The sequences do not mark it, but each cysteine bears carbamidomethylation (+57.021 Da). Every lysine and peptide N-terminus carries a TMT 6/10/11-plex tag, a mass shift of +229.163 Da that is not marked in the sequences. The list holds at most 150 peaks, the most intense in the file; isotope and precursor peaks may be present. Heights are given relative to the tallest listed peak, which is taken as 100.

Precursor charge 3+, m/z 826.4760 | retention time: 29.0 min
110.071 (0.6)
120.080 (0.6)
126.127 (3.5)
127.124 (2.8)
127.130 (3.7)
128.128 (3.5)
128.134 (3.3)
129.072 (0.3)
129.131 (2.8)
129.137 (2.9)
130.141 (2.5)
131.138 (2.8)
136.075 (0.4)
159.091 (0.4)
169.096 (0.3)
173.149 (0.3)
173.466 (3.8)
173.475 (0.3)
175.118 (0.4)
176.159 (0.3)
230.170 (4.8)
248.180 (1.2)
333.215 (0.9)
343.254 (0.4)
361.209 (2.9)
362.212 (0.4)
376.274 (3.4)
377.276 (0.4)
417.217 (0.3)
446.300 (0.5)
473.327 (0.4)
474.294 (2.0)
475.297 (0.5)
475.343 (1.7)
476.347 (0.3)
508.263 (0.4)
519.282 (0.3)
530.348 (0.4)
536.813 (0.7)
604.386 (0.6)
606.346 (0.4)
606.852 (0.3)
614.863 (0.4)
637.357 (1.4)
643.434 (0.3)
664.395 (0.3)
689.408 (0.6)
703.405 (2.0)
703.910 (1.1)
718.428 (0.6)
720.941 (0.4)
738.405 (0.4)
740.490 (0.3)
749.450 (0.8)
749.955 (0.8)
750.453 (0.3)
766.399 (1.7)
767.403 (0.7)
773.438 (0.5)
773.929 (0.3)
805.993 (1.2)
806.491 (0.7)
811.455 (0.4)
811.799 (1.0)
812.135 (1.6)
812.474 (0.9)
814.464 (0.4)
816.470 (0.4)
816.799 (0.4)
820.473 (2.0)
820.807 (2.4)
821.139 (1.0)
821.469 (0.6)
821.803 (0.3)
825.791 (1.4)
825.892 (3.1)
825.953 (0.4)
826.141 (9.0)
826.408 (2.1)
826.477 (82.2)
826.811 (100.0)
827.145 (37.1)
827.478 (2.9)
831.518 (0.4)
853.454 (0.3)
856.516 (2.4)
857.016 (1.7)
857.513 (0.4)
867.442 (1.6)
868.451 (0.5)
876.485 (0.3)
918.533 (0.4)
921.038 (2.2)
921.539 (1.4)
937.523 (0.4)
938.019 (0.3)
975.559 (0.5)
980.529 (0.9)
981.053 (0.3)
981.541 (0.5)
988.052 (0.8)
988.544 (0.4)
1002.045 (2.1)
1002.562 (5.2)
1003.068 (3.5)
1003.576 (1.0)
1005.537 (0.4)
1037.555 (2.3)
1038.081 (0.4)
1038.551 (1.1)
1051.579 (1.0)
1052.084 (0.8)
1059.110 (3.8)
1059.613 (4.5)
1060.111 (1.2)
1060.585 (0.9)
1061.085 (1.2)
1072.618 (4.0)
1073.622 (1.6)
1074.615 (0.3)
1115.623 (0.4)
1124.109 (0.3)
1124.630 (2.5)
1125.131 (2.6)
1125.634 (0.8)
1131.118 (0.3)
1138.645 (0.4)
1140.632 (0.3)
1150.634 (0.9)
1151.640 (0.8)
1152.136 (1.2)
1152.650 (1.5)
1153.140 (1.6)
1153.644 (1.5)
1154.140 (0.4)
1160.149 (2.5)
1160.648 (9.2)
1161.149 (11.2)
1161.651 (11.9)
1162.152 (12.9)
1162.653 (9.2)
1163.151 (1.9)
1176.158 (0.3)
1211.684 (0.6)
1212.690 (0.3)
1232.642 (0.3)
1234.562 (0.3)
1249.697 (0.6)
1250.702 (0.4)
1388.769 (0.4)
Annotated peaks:
mz,ion
376.27,y1
475.34,y2
604.39,y3
718.43,y4
831.52,y5
975.56,y7
1072.62,y8
536.81,y8^2
614.86,y9^2
664.40,y10^2
720.94,y11^2
749.45,y12^2
805.99,y13^2
856.52,y14^2
921.04,y15^2
1002.56,y16^2
1059.11,y17^2
361.21,b1
474.29,b2
637.36,b3
766.40,b4
867.44,b5
980.53,b6
1037.56,b7
1150.63,b8
1249.70,b9
703.41,b10^2
937.52,b15^2
1002.05,b16^2
1051.58,b17^2
1211.68,y9-NH3
606.35,y9-NH3^2
1388.77,b10-NH3
333.22,a1
446.30,a2
738.41,a4
820.47,precursor-H2O^3
826.48,precursor^3
136.08,imm Y
230.17,intact tag
126.13,reporter
127.12,reporter
127.13,reporter
128.13,reporter
128.13,reporter
129.13,reporter
129.14,reporter
130.14,reporter
131.14,reporter
362.21,b1+i
377.28,y1+i
475.30,b2+i
476.35,y2+i
606.85,y9-NH3^2+i
703.91,b10^2+i
749.96,y12^2+i
750.45,y12^2+2i
767.40,b4+i
806.49,y13^2+i
820.81,precursor-H2O^3+i
821.14,precursor-H2O^3+2i
821.47,precursor-H2O^3+3i
826.81,precursor^3+i
827.15,precursor^3+2i
827.48,precursor^3+3i
857.02,y14^2+i
857.51,y14^2+2i
868.45,b5+i
921.54,y15^2+i
938.02,b15^2+i
1003.07,y16^2+i
1003.58,y16^2+2i
1038.55,b7+i
1052.08,b17^2+i
1059.61,y17^2+i
1060.11,y17^2+2i
1073.62,y8+i
1151.64,b8+i
1212.69,y9-NH3+i
1250.70,b9+i
Call: MLYETIGIVRPGSLNEVK - almost certain, 99%
Modified residues: only the fixed ones | Formula: C106[13C]8H191N25[15N]2O31S | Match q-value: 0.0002 | Taxon: Chaetomium thermophilum | Observed mass: 2476.406 Da

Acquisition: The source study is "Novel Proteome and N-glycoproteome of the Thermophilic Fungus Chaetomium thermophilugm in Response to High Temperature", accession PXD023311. The sample under study is from Thermochaetoides thermophila. Experimental condition: strain: CGMCC 3.17990; material: mycelium; medium: CCM medium; time: 3 days growth; temperature: 30, 50 and 55 °C mixed in one TMT set; fraction: 3. Peptides were generated by digestion with trypsin. Precursors were fragmented using HCD; instrument: Q Exactive Plus.